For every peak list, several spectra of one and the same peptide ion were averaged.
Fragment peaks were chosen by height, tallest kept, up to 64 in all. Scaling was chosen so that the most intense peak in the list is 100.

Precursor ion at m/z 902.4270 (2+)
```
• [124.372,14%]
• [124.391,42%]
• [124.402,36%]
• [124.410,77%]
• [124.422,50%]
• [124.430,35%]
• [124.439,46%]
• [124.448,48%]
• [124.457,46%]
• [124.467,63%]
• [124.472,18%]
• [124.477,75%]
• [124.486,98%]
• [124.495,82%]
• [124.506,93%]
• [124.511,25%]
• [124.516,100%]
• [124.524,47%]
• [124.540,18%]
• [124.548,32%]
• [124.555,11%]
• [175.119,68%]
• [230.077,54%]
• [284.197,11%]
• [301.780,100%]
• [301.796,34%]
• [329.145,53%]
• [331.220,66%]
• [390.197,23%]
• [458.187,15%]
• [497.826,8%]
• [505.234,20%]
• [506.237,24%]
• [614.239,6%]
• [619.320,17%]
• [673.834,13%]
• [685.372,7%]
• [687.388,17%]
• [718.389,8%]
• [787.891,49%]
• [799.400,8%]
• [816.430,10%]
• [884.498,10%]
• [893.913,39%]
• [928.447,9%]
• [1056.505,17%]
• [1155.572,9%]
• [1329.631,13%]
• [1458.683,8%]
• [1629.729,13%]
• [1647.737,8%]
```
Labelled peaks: 175.119 -> y1; 331.220 -> y2; 687.388 -> y5; 816.430 -> y6; 673.834 -> y11²⁺; 787.891 -> y13²⁺; 230.077 -> b2; 329.145 -> b3; 458.187 -> b4; 1629.729 -> b14; 799.400 -> y6-NH3; 928.447 -> y7-NH3; 1056.505 -> y8-NH3; 1155.572 -> y9-NH3; 1329.631 -> y11-NH3; 1458.683 -> y12-NH3; 614.239 -> b6-H2O; 893.913 -> p-NH3²⁺
Possible identities:
- NDVESSVQEENLERR (0.99)
PTMs: none | Elemental formula: C71H118N24O31 | Monoisotopic mass: 1802.8395 Da | Bond coverage: 7 of 14 | Protein match: Uncharacterized Na(+)/H(+) exchanger YjcE (yjcE, P32703) | Location: 489-503 | Species: Escherichia coli | Order not fixed by the main ion series: N1-D2, S5-E9, N11-E13

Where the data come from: Organism(s): Escherichia coli. Method used for fragmentation: HCD.